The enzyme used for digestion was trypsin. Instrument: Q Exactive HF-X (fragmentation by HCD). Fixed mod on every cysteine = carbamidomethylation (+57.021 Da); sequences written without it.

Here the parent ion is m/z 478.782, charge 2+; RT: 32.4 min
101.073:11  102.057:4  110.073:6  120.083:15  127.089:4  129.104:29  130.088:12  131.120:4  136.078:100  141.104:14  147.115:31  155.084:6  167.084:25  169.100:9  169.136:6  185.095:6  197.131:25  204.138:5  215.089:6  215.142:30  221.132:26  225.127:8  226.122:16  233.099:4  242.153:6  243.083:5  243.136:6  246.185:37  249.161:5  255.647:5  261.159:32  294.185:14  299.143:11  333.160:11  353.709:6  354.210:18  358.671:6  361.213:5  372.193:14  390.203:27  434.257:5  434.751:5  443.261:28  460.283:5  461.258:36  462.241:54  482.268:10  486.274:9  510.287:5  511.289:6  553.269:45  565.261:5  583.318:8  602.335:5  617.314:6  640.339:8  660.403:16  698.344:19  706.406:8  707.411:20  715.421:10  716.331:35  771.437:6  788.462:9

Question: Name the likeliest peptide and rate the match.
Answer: APQTVVDVK, probability 0.99

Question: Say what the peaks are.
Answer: y2 = 246.185 | y1 = 147.115 | y1-H2O = 129.104 | y8++ = 443.261 | y6 = 660.403 | a2 = 141.104 | y1-NH3 = 130.088 | immonium Q = 101.073 | b2 = 169.100 | y7 = 788.462 | y7-NH3 = 771.437 | y4 = 460.283 | y8-NH3++ = 434.751 | y8-H2O++ = 434.257 | y3 = 361.213
Likely also present: ELYYEGGK/2 at m/z 479.74, with y2 = 204.138 | b2 = 243.136 | y3 = 261.159 | y4 = 390.203 | y5 = 553.269 | y6 = 716.331